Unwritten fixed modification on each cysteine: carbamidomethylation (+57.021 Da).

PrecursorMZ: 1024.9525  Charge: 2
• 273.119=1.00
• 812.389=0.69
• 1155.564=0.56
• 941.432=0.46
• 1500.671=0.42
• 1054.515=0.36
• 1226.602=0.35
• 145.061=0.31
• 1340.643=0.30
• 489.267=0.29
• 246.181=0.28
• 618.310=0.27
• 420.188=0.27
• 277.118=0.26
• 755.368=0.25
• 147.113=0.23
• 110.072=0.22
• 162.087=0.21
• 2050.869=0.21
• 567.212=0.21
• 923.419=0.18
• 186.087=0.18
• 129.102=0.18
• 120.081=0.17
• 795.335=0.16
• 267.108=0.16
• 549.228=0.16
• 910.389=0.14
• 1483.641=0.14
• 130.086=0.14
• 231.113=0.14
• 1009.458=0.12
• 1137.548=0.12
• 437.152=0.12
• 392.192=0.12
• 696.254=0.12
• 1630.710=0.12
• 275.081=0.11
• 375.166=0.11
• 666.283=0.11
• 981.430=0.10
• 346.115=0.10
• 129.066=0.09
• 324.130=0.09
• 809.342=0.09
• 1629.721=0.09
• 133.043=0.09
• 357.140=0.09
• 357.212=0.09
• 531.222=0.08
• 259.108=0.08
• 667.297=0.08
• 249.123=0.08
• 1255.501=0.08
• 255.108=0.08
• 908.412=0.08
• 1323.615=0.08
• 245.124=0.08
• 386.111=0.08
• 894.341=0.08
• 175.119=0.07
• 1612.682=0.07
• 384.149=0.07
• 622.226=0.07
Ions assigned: 110.072 -> imm(H); 120.081 -> imm(F); 129.102 -> y1-H2O+; 130.086 -> y1-NH3+; 133.043 -> imm(C(cam)); 145.061 -> b2+; 147.113 -> y1+; 186.087 -> int GQ; 245.124 -> a3+; 246.181 -> y2+; 249.123 -> int FE-CO; 255.108 -> b3-H2O+; 259.108 -> int FE-H2O; 267.108 -> int HE; 273.119 -> b3+; 275.081 -> int CN; 277.118 -> int FE; 324.130 -> int EGH; 357.212 -> y3-H2O+; 392.192 -> a4+; 420.188 -> b4+; 437.152 -> int FEC; 489.267 -> y4+; 531.222 -> b5-H2O+; 549.228 -> b5+; 618.310 -> y5+; 755.368 -> y6+; 812.389 -> y7+; 894.341 -> b8+; 923.419 -> y8-H2O+; 941.432 -> y8+; 981.430 -> y17++; 1054.515 -> y9+; 1137.548 -> y10-H2O+; 1155.564 -> y10+; 1226.602 -> y11+; 1323.615 -> y12-NH3+; 1340.643 -> y12+; 1483.641 -> y13-NH3+; 1500.671 -> y13+; 1612.682 -> y14-NH3+; 1629.721 -> y14+
Leading candidate: SGQFECNATLEGHENEVK
Reliability: 0.99
Matched intensity: 79%
Bond coverage: 16 of 17
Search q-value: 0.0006
Residues the ladder does not order: N15-E16

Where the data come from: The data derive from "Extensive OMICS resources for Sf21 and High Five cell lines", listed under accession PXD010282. The study's record names Spodoptera frugiperda and Trichoplusia ni. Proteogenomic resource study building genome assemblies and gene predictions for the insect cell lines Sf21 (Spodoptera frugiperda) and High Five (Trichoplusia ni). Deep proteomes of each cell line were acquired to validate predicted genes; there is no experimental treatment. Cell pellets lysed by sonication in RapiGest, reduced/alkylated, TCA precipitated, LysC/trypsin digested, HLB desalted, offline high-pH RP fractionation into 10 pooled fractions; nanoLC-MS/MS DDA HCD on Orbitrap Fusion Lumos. Recorded for this sample: strain: Sf21; material: cells; extract: tryptic peptides, high pH reversed-phase prefractionated; method: MaxQuant Andromeda peak list, HCD FTMS. The enzyme used for digestion was trypsin. Processing: isotope clusters collapsed and converted to charge 1; other peaks left as measured.